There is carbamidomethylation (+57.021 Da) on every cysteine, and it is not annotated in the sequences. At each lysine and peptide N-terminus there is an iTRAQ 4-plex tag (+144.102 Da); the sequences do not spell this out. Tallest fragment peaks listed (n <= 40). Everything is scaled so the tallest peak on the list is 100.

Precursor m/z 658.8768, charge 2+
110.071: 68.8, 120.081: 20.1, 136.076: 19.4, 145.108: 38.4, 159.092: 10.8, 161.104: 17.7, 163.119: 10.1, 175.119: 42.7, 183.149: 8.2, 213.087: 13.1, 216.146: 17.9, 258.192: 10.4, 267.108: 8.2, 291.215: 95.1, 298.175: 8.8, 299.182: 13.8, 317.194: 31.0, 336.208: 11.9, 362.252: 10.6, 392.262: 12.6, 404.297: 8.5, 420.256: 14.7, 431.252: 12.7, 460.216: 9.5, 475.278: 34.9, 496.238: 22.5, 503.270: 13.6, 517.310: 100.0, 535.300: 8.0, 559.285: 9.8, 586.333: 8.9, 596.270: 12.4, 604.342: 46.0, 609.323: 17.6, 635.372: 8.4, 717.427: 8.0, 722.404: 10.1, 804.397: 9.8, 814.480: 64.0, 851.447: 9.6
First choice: ATWPLSPEK (very high)
Modified residues: only the fixed ones
Chemical formula: C56[13C]6H97N13[15N]2O16
Intensity explained: 56%
Backbone bonds with an ion: 8 of 8
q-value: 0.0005
From protein: RUS family member 1 (Rusf1, Q91W34)
Species: Mus musculus
Measured neutral mass: 1315.739 Da
Residues the ladder does not order: none
Labelled peaks:
110.071: 68.8 = unassigned, 120.081: 20.1 = unassigned, 136.076: 19.4 = unassigned, 145.108: 38.4 = whole tag, 159.092: 10.8 = Imm-W, 161.104: 17.7 = unassigned, 163.119: 10.1 = unassigned, 175.119: 42.7 = unassigned, 183.149: 8.2 = unassigned, 213.087: 13.1 = unassigned, 216.146: 17.9 = b1, 258.192: 10.4 = unassigned, 267.108: 8.2 = unassigned, 291.215: 95.1 = y1, 298.175: 8.8 = int PLS, 299.182: 13.8 = b2-18, 317.194: 31.0 = b2, 336.208: 11.9 = unassigned, 362.252: 10.6 = unassigned, 392.262: 12.6 = unassigned, 404.297: 8.5 = unassigned, 420.256: 14.7 = y2, 431.252: 12.7 = unassigned, 460.216: 9.5 = unassigned, 475.278: 34.9 = a3, 496.238: 22.5 = unassigned, 503.270: 13.6 = b3, 517.310: 100.0 = y3, 535.300: 8.0 = unassigned, 559.285: 9.8 = unassigned, 586.333: 8.9 = y4-18, 596.270: 12.4 = unassigned, 604.342: 46.0 = y4, 609.323: 17.6 = unassigned, 635.372: 8.4 = unassigned, 717.427: 8.0 = y5, 722.404: 10.1 = unassigned, 804.397: 9.8 = unassigned, 814.480: 64.0 = y6, 851.447: 9.6 = unassigned

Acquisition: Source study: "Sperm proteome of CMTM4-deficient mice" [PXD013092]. The sample material stems from Mus musculus. Sample conditions: material: sperm; itraq mix: Cmtm4 knockout and wild type. enzyme=trypsin. Acquisition was done on Q Exactive.